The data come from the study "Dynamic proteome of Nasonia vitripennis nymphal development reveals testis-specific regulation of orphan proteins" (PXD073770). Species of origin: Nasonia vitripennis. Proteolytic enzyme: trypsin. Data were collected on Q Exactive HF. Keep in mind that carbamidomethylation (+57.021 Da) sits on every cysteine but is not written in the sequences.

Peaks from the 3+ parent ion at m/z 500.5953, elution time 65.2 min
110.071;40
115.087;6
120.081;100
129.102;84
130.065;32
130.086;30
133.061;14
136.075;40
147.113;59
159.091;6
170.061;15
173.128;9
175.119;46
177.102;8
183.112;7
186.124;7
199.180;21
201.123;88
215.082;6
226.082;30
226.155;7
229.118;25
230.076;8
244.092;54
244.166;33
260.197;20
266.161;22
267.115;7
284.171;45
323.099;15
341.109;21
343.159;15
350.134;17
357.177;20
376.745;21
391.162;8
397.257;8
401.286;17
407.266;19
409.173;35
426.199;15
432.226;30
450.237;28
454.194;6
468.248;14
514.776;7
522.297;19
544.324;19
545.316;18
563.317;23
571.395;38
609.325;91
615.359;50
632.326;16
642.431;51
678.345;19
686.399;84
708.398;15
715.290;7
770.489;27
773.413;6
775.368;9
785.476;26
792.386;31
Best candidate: KGYTIDNVSDFLK - near certain
Elemental formula: C68H106N16O22
Theoretical neutral mass: 1498.7668 Da
Mass error: -1.8 ppm
Bonds covered: 10 of 12
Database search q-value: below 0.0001
Source protein: Uncharacterized protein (A0A7M7GGH7)
Species: Nasonia vitripennis
Neutral mass: 1498.764 Da
Stretches of unproven order: K1-G2, Y3-T4
Peak annotations:
120.081 imm F
609.325 y5
129.102 y1-H2O
147.113 y1
136.075 imm Y
792.386 b7
432.226 b4-H2O
130.086 y1-NH3
450.237 b4
563.317 b5
260.197 y2
678.345 b6
522.297 y4
407.266 y3
545.316 b5-H2O
350.134 int(SDF)
708.398 y6
343.159 int(IDN)
775.368 b7-NH3
186.124 b2
Likely co-fragmented peptide: DLQAGILIR (2+, m/z 499.80): y1 175.119, b2 229.118, b3 357.177, y3 401.286, y5 571.395, y6 642.431, y7 770.489